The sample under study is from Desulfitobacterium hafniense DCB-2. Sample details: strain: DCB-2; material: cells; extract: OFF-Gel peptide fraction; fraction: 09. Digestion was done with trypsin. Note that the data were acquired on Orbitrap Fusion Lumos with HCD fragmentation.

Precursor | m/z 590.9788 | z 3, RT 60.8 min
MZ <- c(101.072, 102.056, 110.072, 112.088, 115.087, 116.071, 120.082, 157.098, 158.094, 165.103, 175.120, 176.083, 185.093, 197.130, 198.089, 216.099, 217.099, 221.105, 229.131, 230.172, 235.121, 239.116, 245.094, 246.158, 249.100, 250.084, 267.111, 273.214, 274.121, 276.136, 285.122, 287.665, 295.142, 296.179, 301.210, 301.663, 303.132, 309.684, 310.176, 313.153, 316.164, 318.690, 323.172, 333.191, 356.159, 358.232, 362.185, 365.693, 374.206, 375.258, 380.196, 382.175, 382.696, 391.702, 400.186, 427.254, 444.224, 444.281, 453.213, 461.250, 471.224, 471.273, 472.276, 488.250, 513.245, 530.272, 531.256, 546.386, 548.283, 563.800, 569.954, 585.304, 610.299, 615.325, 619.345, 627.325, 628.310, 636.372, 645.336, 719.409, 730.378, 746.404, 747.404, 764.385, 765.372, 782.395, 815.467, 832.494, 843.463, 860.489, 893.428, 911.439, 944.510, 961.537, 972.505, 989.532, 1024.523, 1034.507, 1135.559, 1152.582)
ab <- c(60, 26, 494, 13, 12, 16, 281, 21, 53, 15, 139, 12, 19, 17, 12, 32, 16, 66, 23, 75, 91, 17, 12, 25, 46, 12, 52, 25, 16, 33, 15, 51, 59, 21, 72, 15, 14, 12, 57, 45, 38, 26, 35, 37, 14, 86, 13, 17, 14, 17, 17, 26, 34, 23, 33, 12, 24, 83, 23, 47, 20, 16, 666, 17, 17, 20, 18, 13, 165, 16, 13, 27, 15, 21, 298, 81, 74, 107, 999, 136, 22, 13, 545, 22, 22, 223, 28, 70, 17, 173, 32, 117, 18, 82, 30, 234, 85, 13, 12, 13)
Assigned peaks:
* 175.120 = y1 +R
* 246.158 = y2 +A
* 333.191 = y3 +S
* 461.250 = y4 +Q
* 548.283 = y5 +S
* 645.336 = y6 +P
* 323.172 = y6^2
* 782.395 = y7 +H
* 391.702 = y7^2
* 911.439 = y8 +E
* 1024.523 = y9 +L
* 1152.582 = y10 +Q
* 301.210 = b1 +(tmt)-A
* 358.232 = b2 +G
* 472.276 = b3 +N
* 619.345 = b4 +F
* 747.404 = b5 +Q
* 860.489 = b6 +L
* 989.532 = b7 +E
* 563.800 = b8^2 +H
* 158.094 = y1-NH3
* 229.131 = y2-NH3
* 316.164 = y3-NH3
* 444.224 = y4-NH3
* 530.272 = y5-H2O
* 531.256 = y5-NH3
* 627.325 = y6-H2O
* 628.310 = y6-NH3
* 764.385 = y7-H2O
* 765.372 = y7-NH3
* 382.696 = y7-H2O^2
* 893.428 = y8-H2O
* 1135.559 = y10-NH3
* 730.378 = b5-NH3
* 843.463 = b6-NH3
* 972.505 = b7-NH3
* 273.214 = a1
* 444.281 = a3
* 719.409 = a5
* 832.494 = a6
* 961.537 = a7
* 585.304 = p-NH3^3
* 157.098 = internal PS-CO
* 185.093 = internal PS
* 198.089 = internal SQ-H2O
* 216.099 = internal SQ
* 235.121 = internal HP
* 239.116 = internal EH-CO
* 249.100 = internal EH-H2O
* 267.111 = internal EH
* 276.136 = internal FQ
* 285.122 = internal SQS-H2O
* 295.142 = internal PSQ-H2O
* 303.132 = internal SQS
* 313.153 = internal PSQ
* 362.185 = internal LEH-H2O
* 380.196 = internal LEH
* 400.186 = internal PSQS
* 471.224 = internal PSQSA
* 101.072 = imm(Q)
* 102.056 = imm(E)
* 110.072 = imm(H)
* 112.088 = imm(R-NH3)
* 120.082 = imm(F)
* 230.172 = intact tag
Peptide call: (tmt)-AGNFQLEHPSQSAR (0.99)
Modifications: a TMT 6/10/11-plex tag on the N-terminus
Intensity explained: 89%
Species: Desulfitobacterium hafniense
Observed mass: 1769.915 Da